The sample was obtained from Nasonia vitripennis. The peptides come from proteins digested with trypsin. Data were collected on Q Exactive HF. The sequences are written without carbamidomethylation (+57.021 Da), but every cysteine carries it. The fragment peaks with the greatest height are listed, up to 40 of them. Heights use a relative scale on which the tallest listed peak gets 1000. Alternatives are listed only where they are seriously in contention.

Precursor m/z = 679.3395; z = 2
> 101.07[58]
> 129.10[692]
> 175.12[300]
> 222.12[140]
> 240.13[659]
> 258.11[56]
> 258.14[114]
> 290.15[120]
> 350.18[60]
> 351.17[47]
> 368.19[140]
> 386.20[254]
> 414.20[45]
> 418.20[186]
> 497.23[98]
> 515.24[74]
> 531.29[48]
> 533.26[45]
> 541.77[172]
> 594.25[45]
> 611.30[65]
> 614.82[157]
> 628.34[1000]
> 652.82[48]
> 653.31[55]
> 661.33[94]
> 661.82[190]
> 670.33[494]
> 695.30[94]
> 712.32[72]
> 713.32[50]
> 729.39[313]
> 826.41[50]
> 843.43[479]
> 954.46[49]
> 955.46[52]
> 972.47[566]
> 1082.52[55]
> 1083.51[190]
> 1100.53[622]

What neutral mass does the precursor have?
The neutral mass is 1356.664 Da, from (m/z − 1.00728) × 2.

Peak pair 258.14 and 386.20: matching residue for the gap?
The step is 128.06; glutamine (Q) has residue mass 128.06 and matches it.

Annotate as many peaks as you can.
y1 +R	175.12
y2 +D	290.15
y3 +Q	418.20
y4 +I	531.29
y5 +P	628.34
y6 +T	729.39
y7 +N	843.43
y8 +E	972.47
y9 +Q	1100.53
y10++ +K	614.82
b2 +EK	258.14
b3 +Q	386.20
b4 +E	515.24
b7++ +NTP	414.20
y7-NH3	826.41
y8-H2O	954.46
y9-H2O	1082.52
y9-NH3	1083.51
y9-H2O++	541.77
b2-H2O	240.13
b3-H2O	368.19
b4-H2O	497.23
b6-H2O	712.32
prec-H2O++	670.33
internal-QE	258.11
immonium Q	101.07
y8-H2O iso1	955.46

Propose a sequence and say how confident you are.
{"EKQENTPIQDR": "99%"}

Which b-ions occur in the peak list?
b2, b3, b4 and b7.

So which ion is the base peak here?
Ion: y5. m/z: 628.34. Corresponds to the last 5 residues (PIQDR), charge 1+.

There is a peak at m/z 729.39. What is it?
The signal at m/z 729.39 corresponds to y6, namely the last 6 residues (TPIQDR), charge 1+.